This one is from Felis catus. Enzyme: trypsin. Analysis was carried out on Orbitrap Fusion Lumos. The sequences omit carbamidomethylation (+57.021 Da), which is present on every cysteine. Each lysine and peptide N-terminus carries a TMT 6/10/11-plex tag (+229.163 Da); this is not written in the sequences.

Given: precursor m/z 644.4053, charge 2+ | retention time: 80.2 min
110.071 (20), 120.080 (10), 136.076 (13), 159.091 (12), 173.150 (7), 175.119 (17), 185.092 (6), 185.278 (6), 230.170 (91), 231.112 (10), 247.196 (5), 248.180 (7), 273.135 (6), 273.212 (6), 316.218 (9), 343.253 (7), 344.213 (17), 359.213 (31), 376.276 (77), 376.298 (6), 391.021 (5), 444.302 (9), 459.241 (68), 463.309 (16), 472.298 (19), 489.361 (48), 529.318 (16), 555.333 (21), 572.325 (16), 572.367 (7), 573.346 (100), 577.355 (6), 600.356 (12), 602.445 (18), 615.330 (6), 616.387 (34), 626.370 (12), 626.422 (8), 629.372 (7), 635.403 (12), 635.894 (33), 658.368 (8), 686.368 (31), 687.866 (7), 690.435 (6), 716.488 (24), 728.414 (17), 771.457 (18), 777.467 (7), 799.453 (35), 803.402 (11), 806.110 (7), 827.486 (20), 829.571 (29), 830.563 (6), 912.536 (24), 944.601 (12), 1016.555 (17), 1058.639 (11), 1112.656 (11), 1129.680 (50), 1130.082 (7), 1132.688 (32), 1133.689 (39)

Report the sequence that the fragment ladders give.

Taking the precursor at m/z 644.4053 with its charge of 2+, we get a neutral mass of 1286.796 Da.

For the y series, read from the C-terminus and start from water plus a proton (19.018):
y1 376.276: +357.258 = K(+229.16)
y2 489.361: +113.085 = L/I
y3 602.445: +113.084 = L/I
y4 716.488: +114.043 = N
y5 829.571: +113.083 = L/I
y6 944.601: +115.030 = D
What is left from the last y ion to MH+: 343.20 = N with the terminal +229.16

b ions read from the N-terminal end; the starting point is a proton (1.007):
b1 344.213: +343.206 = N with the terminal +229.16
b2 459.241: +115.028 = D
b3 572.325: +113.084 = L/I
b4 686.368: +114.043 = N
b5 799.453: +113.085 = L/I
b6 912.536: +113.083 = L/I
What is left from the last b ion to MH+ less water: 357.26 = K(+229.16)

The peptide NDINILK is the match, with a theoretical mass of 1286.796 Da. The ladders do not distinguish L from I.

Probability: 99%
Peak labels:
- cleaved tag, 230.170
- y(1), 376.276
- b(2), 459.241
- y(2), 489.361
- b(5), 799.453
- precursor-NH3++, 635.894
- b(4), 686.368
- y(5), 829.571
- y(4), 716.488
- b(6), 912.536
- y(3), 602.445
- a(5), 771.457
- b(1), 344.213
- b(3), 572.325
- precursor-H2O++, 635.403
- y(6), 944.601
- a(1), 316.218